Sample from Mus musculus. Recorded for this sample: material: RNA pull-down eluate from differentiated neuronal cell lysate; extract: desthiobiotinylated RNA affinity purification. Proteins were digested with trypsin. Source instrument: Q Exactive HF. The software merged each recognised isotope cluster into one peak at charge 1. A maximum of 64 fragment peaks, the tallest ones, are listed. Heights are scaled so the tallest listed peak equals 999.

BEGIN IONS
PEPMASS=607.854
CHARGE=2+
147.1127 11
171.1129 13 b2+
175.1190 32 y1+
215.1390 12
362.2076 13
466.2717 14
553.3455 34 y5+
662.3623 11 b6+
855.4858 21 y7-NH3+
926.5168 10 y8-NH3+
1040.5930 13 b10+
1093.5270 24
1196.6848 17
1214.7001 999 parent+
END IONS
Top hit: VATAYRPPALR, probability 0.90
Molecular formula: C55H91N17O14; Calculated mass: 1213.6931 Da; Intensity explained: 93%; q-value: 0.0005; Species: Mus musculus; Order not shown by the fragments: V1-A2, T3-R6, P7-L10